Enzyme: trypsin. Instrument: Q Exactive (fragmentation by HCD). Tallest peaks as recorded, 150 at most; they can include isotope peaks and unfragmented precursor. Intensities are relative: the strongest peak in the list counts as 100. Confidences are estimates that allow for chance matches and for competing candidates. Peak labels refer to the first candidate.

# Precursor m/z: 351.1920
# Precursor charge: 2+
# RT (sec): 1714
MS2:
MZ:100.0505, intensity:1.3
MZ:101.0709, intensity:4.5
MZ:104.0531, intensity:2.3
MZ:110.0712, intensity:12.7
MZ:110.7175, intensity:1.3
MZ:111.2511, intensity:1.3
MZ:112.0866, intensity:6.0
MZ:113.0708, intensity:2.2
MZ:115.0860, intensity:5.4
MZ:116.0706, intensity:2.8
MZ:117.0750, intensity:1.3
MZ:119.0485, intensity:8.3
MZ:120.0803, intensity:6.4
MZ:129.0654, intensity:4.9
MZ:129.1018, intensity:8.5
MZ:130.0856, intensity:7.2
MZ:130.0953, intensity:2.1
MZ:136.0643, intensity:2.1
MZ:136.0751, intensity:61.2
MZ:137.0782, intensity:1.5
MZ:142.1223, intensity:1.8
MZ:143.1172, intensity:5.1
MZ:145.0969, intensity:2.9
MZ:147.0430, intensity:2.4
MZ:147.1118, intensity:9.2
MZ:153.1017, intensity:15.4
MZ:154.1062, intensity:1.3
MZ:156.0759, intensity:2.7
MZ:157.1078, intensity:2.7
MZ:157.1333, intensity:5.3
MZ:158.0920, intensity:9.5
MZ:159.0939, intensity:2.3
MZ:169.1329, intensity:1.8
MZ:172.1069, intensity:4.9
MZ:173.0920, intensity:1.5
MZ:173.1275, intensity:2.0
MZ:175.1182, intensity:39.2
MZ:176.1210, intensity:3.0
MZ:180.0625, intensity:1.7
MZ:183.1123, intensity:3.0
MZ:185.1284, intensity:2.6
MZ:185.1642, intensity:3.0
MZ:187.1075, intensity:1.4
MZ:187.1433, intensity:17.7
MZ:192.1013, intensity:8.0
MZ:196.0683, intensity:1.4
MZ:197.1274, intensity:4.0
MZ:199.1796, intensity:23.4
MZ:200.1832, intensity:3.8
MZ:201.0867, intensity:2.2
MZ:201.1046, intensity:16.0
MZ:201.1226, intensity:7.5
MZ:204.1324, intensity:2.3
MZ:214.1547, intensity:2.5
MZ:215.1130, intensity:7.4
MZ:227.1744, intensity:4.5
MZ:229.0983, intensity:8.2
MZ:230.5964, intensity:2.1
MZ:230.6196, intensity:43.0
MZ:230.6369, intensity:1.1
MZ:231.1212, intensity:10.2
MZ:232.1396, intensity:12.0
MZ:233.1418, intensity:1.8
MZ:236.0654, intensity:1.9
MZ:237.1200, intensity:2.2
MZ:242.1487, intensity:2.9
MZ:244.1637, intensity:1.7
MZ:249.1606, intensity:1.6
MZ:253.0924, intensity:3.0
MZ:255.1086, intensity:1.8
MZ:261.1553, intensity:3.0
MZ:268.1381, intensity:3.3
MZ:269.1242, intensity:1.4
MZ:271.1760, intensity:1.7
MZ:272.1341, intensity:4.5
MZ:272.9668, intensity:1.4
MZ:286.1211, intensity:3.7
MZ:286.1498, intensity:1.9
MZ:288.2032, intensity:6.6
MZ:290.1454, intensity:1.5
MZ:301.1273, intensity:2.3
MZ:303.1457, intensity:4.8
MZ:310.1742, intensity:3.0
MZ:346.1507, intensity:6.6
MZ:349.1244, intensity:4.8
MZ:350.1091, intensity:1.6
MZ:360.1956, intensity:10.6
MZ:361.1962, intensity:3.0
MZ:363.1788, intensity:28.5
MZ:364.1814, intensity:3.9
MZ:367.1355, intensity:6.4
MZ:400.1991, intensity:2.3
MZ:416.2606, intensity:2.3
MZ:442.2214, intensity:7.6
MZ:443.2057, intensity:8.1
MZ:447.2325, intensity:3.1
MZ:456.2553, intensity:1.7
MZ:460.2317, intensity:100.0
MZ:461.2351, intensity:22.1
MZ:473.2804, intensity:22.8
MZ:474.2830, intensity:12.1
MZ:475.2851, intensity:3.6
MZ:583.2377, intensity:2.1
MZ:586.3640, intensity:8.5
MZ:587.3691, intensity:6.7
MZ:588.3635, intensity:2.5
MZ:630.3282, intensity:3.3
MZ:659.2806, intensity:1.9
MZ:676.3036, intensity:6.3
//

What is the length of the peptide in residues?
The peptide is 7 residues long.

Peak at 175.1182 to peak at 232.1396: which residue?
The match is glycine (G): gap 57.0214, residue mass 57.0215.

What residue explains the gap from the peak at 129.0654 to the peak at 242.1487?
They sit 113.0833 apart, and that matches leucine or isoleucine (L/I) (residue mass 113.0841).

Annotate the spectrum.
175.1182  y1
232.1396  y2
363.1788  y3
460.2317  y4
230.6196  y4++
129.0654  b2
242.1487  b3
157.1078  y1-H2O
158.0920  y1-NH3
215.1130  y2-NH3
346.1507  y3-NH3
442.2214  y4-H2O
443.2057  y4-NH3
101.0709  a2
214.1547  a3
286.1211  int PMG
104.0531  imm(M)
112.0866  imm(R-NH3)
159.0939  y1-NH3 iso1
176.1210  y1 iso1
231.1212  y4++ iso1
233.1418  y2 iso1
364.1814  y3 iso1
461.2351  y4 iso1

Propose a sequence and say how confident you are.
AGIPMGR (near certain)

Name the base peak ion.
The ion y4 gives the peak at m/z 460.2317; it corresponds to the last 4 residues (PMGR), charge 1+.